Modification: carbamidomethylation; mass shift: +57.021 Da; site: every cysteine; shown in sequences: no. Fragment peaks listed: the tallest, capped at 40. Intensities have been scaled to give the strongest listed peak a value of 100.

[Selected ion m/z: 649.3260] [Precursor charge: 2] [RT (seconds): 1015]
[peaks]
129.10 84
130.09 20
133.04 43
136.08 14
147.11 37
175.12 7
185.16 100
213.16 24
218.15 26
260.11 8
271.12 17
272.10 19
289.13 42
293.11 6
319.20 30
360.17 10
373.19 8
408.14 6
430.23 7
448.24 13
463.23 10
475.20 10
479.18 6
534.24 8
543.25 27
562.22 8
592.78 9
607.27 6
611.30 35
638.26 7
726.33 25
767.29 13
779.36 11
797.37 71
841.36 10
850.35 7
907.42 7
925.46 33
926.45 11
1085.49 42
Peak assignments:
ion	m/z
y1-H2O+	129.10
y1-NH3+	130.09
imm(C(cam))	133.04
imm(Y)	136.08
y1+	147.11
a2+	185.16
b2+	213.16
y2+	218.15
int(VC)	260.11
int(CK)	289.13
int(YE)	293.11
y3+	319.20
int(CKA)	360.17
b3+	373.19
int(DYE)	408.14
y4-H2O+	430.23
y4+	448.24
y8++	463.23
int(CKAD)	475.20
int(ADYE)	479.18
y9-H2O++	534.24
y9++	543.25
y10++	592.78
y5+	611.30
y6+	726.33
y7-H2O+	779.36
y7+	797.37
y8+	925.46
y9+	1085.49
Putative IDs:
1) LVCKADYETAK 0.99
Molecular formula: C56H92N14O19S; Error: -0.7 ppm; Matched intensity: 87%; Cleavages seen: 10 of 10; Precursor neutral mass: 1296.637 Da

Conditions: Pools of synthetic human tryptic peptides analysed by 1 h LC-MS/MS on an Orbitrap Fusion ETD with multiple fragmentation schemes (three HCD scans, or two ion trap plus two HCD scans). Sample details: run type: standard. Fragmented using HCD. Source: synthetic peptides.